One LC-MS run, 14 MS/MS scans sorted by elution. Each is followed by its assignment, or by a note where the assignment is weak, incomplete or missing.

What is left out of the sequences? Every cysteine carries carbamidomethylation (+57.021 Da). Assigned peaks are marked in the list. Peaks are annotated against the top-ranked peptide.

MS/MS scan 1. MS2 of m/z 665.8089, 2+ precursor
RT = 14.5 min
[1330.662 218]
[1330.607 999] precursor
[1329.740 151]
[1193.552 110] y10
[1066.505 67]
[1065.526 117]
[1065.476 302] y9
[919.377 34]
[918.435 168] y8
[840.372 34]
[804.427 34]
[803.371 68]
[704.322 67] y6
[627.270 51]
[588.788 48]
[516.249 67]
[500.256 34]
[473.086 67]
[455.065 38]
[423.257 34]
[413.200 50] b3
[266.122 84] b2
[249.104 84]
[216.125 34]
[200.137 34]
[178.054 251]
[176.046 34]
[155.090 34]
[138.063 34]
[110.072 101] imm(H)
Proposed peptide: HQFDVEATNNR (confidence 0.90)
Chemical formula: C55H83N19O20
Monoisotopic mass: 1329.6062 Da
Share of listed intensity explained: 55%
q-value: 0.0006
Neutral mass: 1329.603 Da
Order not shown by the fragments: D4-V5, E6-R11

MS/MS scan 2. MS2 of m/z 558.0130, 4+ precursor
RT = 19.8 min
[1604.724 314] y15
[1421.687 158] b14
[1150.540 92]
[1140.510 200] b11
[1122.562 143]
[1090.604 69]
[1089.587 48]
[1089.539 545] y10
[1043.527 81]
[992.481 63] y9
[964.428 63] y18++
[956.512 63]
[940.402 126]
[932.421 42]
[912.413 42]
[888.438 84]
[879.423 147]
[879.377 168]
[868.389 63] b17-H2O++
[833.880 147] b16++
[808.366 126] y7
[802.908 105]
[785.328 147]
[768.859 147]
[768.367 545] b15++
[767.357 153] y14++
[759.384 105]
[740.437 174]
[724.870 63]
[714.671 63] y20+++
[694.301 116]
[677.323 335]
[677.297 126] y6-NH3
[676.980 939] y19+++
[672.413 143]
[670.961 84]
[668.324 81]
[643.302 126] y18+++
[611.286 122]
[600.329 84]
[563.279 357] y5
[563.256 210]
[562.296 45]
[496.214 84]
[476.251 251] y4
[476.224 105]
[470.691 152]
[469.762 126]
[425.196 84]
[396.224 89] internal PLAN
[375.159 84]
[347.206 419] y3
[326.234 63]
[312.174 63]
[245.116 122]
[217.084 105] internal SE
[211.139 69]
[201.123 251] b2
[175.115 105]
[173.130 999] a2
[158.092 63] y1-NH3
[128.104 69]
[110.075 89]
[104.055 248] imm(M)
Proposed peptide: SLTGEHAGSYHPLANMSEATR (confidence 0.99)
Chemical formula: C93H145N29O33S
Monoisotopic mass: 2228.0280 Da
Share of listed intensity explained: 60%
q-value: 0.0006
Neutral mass: 2228.023 Da
Order not shown by the fragments: G4-H6, G8-H11, L13-A14, A19-R21

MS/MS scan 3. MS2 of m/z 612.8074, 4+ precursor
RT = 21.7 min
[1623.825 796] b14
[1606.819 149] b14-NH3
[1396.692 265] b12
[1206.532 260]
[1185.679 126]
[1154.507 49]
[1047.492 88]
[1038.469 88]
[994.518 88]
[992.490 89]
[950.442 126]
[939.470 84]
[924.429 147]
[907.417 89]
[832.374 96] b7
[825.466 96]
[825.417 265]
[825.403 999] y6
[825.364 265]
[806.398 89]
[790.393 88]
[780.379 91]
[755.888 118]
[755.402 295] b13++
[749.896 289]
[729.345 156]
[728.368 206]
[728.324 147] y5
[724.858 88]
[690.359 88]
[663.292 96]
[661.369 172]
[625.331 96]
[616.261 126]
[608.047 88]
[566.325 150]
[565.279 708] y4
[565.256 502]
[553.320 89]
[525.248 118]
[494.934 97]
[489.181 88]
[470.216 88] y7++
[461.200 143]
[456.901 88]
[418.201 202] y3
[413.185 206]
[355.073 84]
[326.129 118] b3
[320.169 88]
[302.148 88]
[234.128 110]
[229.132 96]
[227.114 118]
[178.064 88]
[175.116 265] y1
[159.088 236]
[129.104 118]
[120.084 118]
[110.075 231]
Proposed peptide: MGHYNTKPKPELINPYFNER (confidence 0.90)
Chemical formula: C111H166N30O31S
Monoisotopic mass: 2447.2056 Da
Share of listed intensity explained: 39%
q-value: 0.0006
Taxon: Opisthorchis viverrini
Neutral mass: 2447.200 Da
Order not shown by the fragments: M1-H3, Y4-K7, P8-L12, N18-E19

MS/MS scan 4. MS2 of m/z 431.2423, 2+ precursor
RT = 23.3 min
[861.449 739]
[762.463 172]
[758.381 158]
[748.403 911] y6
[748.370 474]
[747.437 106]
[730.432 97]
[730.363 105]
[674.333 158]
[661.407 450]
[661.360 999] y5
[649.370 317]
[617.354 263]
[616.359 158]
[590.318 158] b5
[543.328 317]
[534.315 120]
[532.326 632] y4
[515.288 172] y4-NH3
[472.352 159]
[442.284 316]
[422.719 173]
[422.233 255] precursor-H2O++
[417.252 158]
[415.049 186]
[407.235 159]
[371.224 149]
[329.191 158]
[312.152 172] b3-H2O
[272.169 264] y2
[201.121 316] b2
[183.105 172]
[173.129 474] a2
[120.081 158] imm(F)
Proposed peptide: LSEFLPR (confidence 0.70)
Neutral mass: 860.470 Da

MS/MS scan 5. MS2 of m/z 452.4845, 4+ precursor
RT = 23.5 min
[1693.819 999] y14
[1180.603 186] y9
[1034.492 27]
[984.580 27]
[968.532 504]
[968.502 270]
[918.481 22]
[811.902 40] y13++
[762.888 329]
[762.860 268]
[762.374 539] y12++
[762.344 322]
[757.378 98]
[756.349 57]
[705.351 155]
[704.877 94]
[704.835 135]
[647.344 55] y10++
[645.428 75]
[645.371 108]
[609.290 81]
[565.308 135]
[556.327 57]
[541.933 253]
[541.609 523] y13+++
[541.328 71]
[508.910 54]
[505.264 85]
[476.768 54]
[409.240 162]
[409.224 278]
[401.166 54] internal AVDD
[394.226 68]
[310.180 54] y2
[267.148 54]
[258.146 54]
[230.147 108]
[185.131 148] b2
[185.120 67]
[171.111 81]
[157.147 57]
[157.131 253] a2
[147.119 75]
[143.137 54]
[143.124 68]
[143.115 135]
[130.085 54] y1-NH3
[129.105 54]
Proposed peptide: LAVDDLDKLRDENYK (confidence 0.90)
Chemical formula: C78H127N21O28
Monoisotopic mass: 1805.9159 Da
Share of listed intensity explained: 39%
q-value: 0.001
Neutral mass: 1805.909 Da
Order not shown by the fragments: D7-N13, Y14-K15

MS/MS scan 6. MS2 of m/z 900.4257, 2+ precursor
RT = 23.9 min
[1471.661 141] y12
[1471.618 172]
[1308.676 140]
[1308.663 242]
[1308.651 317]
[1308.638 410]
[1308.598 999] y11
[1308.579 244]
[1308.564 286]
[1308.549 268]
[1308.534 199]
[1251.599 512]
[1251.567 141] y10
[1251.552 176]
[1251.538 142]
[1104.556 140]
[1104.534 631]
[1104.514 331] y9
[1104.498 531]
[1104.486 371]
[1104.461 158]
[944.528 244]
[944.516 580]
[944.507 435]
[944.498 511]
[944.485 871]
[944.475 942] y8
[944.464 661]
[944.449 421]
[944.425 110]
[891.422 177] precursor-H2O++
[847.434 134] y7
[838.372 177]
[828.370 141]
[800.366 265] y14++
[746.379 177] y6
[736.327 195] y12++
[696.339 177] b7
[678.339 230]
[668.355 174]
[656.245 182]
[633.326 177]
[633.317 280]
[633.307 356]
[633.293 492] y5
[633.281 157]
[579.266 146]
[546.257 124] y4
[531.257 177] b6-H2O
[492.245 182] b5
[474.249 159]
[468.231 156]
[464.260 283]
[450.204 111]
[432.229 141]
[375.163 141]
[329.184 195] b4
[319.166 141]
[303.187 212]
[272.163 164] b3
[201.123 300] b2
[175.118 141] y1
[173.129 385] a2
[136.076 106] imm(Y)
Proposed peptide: TVAGYGFCPTISNEQR (confidence 0.99)
Chemical formula: C77H118N22O26S
Monoisotopic mass: 1798.8308 Da
Share of listed intensity explained: 33%
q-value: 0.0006
Taxon: Opisthorchis viverrini
Neutral mass: 1798.837 Da
Order not shown by the fragments: T1-V2, N13-Q15

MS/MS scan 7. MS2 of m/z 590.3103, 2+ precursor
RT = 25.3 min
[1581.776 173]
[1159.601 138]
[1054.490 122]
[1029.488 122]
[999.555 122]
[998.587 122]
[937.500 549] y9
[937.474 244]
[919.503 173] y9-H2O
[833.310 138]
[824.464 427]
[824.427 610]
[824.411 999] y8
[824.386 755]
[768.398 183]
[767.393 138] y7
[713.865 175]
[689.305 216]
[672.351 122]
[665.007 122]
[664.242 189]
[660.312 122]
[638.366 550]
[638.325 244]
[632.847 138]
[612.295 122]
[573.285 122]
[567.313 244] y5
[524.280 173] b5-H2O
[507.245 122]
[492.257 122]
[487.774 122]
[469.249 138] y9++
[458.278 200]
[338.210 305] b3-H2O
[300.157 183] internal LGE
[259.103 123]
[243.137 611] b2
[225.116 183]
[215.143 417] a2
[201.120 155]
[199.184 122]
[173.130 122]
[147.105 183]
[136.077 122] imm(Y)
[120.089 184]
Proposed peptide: ELLGEAGSYIK (confidence 0.50)
Neutral mass: 1178.606 Da

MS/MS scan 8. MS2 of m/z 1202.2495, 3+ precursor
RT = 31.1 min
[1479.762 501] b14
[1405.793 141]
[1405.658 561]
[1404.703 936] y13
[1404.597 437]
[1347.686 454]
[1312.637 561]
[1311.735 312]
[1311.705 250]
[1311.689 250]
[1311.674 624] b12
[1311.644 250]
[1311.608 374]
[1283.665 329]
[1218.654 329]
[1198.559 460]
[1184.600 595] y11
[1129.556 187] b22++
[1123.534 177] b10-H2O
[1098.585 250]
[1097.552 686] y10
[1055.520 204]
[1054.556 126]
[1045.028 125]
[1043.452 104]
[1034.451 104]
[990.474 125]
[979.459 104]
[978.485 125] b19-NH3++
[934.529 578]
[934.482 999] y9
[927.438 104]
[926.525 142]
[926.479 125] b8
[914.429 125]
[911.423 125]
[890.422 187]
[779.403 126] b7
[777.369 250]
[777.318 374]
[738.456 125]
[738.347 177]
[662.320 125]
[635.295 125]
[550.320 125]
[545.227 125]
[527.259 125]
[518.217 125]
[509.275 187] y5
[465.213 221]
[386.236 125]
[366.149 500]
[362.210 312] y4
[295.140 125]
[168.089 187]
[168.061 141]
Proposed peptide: LIEHTGQFQSGLPAGSYSVDIGYSYPVTQFGGTK (confidence 0.90)
Chemical formula: C164H242N40O52
Monoisotopic mass: 3603.7522 Da
Share of listed intensity explained: 36%
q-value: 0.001
Taxon: Opisthorchis viverrini
Neutral mass: 3603.727 Da
Order not shown by the fragments: L1-Q7, Q9-L12, P13-A14, G15-I21, P26-Q29, G31-K34

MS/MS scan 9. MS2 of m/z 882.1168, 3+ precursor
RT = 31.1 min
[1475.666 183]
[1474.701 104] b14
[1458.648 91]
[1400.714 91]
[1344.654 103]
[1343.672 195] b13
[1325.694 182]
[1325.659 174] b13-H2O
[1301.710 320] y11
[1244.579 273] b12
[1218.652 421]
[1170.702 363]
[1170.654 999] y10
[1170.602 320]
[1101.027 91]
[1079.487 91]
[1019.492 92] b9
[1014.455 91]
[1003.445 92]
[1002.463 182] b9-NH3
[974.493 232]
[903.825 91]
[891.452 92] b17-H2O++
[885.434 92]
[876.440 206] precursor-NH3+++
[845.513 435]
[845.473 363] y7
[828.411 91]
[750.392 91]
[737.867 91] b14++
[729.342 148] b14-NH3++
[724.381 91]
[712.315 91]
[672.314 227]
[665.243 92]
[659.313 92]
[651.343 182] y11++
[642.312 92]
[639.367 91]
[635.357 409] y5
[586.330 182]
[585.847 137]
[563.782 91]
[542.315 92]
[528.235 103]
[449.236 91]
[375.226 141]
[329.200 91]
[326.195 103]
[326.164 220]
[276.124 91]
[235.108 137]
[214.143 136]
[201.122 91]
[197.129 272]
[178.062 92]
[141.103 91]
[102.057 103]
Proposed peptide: QLADYNKDAPAGVMPVEPLPYLSR (confidence 0.90)
Chemical formula: C119H186N30O36S
Monoisotopic mass: 2643.3367 Da
Share of listed intensity explained: 38%
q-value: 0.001
Neutral mass: 2643.329 Da
Order not shown by the fragments: Q1-A9, P10-G12, P15-E17, P18-L19, P20-R24

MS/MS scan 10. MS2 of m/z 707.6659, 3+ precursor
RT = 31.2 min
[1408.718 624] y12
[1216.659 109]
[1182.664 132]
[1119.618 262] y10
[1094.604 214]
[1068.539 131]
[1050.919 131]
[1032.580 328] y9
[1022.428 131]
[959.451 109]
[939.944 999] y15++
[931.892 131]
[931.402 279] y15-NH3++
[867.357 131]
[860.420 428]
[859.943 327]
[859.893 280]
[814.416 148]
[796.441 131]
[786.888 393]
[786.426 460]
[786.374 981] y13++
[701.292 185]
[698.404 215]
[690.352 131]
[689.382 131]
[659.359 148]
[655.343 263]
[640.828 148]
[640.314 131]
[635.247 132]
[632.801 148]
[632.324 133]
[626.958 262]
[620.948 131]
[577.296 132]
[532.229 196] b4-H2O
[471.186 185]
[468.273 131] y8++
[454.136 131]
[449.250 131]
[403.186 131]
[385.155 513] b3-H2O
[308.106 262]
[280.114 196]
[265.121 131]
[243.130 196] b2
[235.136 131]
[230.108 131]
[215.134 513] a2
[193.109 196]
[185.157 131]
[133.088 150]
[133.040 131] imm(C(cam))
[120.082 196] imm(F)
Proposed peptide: ELCFYECSPHVGPWLVK (confidence 0.55)
Neutral mass: 2119.976 Da

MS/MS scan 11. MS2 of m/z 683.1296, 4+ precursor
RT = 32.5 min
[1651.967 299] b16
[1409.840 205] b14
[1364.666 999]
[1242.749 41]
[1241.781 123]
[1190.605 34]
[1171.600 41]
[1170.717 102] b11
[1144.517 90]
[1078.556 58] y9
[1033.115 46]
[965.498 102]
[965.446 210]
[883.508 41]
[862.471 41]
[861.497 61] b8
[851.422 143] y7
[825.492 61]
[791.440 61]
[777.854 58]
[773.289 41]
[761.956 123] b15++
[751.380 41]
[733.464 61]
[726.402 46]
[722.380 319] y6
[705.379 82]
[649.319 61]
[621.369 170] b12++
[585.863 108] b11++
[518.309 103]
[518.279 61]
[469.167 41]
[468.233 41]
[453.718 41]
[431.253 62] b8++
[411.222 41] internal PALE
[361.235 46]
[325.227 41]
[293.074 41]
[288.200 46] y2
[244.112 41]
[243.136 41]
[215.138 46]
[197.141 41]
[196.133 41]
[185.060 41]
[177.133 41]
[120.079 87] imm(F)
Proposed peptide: RGLLVGHQPLVAPALEINEGFTELR (confidence 0.90)
Chemical formula: C123H201N35O35
Monoisotopic mass: 2728.5024 Da
Share of listed intensity explained: 38%
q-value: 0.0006
Taxon: Opisthorchis viverrini
Neutral mass: 2728.489 Da
Order not shown by the fragments: R1-Q8, P9-V11, P13-A14, I17-N18, G20-E23, L24-R25

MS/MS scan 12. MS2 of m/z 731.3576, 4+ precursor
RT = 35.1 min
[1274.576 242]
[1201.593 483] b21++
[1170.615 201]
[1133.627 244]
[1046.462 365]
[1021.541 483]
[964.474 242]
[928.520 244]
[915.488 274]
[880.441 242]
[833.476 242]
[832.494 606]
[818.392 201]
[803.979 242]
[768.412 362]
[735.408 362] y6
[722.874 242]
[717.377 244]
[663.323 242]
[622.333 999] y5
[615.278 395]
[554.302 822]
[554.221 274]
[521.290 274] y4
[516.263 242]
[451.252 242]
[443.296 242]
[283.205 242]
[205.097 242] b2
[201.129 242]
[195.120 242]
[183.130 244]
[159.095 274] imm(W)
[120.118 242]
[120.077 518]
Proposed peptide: FGQPPASYWDQTVKPDSWPLTAFQR (confidence 0.60)
Neutral mass: 2921.401 Da

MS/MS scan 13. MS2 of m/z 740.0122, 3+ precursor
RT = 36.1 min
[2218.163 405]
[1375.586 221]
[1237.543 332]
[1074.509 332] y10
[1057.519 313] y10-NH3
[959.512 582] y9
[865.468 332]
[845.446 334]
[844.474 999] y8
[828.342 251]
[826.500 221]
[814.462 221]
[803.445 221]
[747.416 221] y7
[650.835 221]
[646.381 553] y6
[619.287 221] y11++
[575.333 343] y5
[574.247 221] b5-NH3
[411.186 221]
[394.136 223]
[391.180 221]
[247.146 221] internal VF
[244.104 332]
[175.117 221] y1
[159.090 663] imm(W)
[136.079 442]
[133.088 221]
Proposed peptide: YNDVVFGWYDDPTAMAVVR (confidence 0.90)
Chemical formula: C102H144N24O30S
Monoisotopic mass: 2217.0201 Da
Share of listed intensity explained: 53%
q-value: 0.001
Taxon: Opisthorchis viverrini
Neutral mass: 2217.015 Da
Order not shown by the fragments: Y1-W8, M15-V18

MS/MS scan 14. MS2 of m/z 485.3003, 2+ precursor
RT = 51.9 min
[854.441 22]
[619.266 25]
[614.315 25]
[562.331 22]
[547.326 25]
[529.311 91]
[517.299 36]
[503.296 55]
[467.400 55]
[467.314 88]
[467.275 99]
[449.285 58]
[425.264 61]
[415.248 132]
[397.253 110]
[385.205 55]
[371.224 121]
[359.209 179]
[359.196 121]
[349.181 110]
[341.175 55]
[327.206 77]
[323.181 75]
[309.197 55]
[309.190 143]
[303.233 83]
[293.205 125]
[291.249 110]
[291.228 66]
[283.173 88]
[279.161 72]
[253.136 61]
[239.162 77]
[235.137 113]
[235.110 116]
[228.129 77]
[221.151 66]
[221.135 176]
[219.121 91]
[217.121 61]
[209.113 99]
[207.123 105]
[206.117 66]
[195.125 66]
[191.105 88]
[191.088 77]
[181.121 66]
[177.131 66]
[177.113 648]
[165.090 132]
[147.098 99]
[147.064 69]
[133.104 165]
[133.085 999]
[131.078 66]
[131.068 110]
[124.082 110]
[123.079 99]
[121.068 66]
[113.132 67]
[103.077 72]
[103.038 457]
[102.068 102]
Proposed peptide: no peptide assigned
Neutral mass: 968.586 Da

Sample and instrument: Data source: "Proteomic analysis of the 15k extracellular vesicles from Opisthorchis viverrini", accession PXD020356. organism=Opisthorchis viverrini. 15k EVs trypsin-shaved for surface peptides; sonicated to release cargo; pellet solubilised in Triton X-100/SDS for membrane proteins; SDS-PAGE in-gel digestion; Zip-Tip desalting; nanoLC C18 3-40% acetonitrile gradient; TripleTOF 6600 positive-mode IDA. Conditions of this sample: material: extracellular vesicles pelleting at 15,000 g (microvesicles); extract: EV cargo (luminal) proteins. Protease for the digest: trypsin. Instrument of acquisition: TripleTOF 6600.